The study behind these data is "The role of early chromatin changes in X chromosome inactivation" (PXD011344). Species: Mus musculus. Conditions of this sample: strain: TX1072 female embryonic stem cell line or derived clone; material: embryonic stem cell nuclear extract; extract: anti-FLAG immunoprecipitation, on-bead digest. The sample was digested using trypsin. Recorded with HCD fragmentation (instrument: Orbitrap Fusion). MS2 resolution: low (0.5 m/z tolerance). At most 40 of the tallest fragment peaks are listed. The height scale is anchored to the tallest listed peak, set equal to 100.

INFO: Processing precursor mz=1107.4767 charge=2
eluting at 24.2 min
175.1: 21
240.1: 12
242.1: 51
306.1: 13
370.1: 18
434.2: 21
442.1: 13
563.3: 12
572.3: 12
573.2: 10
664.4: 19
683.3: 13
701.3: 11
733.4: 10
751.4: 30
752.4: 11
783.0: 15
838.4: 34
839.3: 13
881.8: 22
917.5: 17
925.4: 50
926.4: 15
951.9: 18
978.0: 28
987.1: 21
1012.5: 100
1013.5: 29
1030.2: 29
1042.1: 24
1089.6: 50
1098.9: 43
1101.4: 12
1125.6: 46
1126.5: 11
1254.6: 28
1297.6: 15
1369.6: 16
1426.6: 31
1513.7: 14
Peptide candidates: {"IQQDSESGDELSSSSTEQMR": 0.99}
PTMs: none; Elemental formula: C85H140N26O41S; Calculated mass: 2212.9390 Da; Mass error: -0.1 ppm; Explained intensity: 83%; Cleavages seen: 17 of 19; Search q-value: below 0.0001; Order taken from the database: I1-Q2, D4-S5
Ion assignments:
175.1: 21 (y1)
240.1: 12 (?)
242.1: 51 (b2)
306.1: 13 (y2)
370.1: 18 (b3)
434.2: 21 (y3)
442.1: 13 (?)
563.3: 12 (y4)
572.3: 12 (b5)
573.2: 10 (?)
664.4: 19 (y5)
683.3: 13 (b6-H2O)
701.3: 11 (b6)
733.4: 10 (y6-H2O)
751.4: 30 (y6)
752.4: 11 (y6+i)
783.0: 15 (?)
838.4: 34 (y7)
839.3: 13 (y7+i)
881.8: 22 (?)
917.5: 17 (?)
925.4: 50 (y8)
926.4: 15 (y8+i)
951.9: 18 (?)
978.0: 28 (y18-H2O²⁺)
987.1: 21 (y18²⁺)
1012.5: 100 (y9)
1013.5: 29 (y9+i)
1030.2: 29 (?)
1042.1: 24 (y19-H2O²⁺)
1089.6: 50 (b10)
1098.9: 43 (precursor-H2O²⁺)
1101.4: 12 (?)
1125.6: 46 (y10)
1126.5: 11 (y10+i)
1254.6: 28 (y11)
1297.6: 15 (?)
1369.6: 16 (y12)
1426.6: 31 (y13)
1513.7: 14 (y14)